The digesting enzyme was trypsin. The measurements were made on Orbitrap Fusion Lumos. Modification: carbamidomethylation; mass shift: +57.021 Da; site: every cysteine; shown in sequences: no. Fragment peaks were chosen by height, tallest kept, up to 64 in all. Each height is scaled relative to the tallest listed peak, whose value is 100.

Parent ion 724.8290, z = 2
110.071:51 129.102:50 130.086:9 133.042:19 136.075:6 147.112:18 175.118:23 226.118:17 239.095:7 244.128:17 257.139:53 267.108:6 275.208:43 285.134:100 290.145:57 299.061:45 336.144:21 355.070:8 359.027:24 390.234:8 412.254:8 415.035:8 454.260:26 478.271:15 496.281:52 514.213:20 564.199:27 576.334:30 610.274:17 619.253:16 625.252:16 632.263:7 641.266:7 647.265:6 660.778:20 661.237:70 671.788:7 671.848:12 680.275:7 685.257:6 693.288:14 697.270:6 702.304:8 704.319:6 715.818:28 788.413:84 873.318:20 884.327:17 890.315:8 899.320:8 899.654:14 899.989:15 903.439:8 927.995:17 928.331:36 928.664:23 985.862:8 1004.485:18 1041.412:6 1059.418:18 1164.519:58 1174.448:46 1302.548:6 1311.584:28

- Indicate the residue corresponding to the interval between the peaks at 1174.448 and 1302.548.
  Taking the difference yields 128.100, in agreement with lysine (K), residue mass 128.095.

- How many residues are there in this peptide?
  Peptide length = 12 residues.

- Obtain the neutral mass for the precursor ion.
  Result 1447.643 Da; calc: (m/z − 1.00728) × 2.

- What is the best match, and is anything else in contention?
  1. HFCTN[Deamidated]PDSVDKK, 0.99

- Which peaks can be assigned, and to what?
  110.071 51 imm. H
129.102 50 y1-H2O
130.086 9 y1-NH3
133.042 19 imm. C(cam)
136.075 6 ?
147.112 18 y1
175.118 23 ?
226.118 17 ?
239.095 7 ?
244.128 17 int(DK)
257.139 53 a2
267.108 6 ?
275.208 43 y2
285.134 100 b2
290.145 57 ?
299.061 45 ?
336.144 21 ?
355.070 8 ?
359.027 24 ?
390.234 8 y3
412.254 8 ?
415.035 8 ?
454.260 26 ?
478.271 15 ?
496.281 52 ?
514.213 20 int(PDSVD)
564.199 27 ?
576.334 30 y5
610.274 17 ?
619.253 16 ?
625.252 16 ?
632.263 7 ?
641.266 7 ?
647.265 6 ?
660.778 20 ?
661.237 70 b5
671.788 7 ?
671.848 12 ?
680.275 7 ?
685.257 6 ?
693.288 14 ?
697.270 6 ?
702.304 8 ?
704.319 6 ?
715.818 28 p-H2O++
788.413 84 y7
873.318 20 b7
884.327 17 ?
890.315 8 ?
899.320 8 ?
899.654 14 ?
899.989 15 ?
903.439 8 y8
927.995 17 ?
928.331 36 ?
928.664 23 ?
985.862 8 ?
1004.485 18 y9
1041.412 6 b9-H2O
1059.418 18 b9
1164.519 58 y10
1174.448 46 b10
1302.548 6 b11
1311.584 28 y11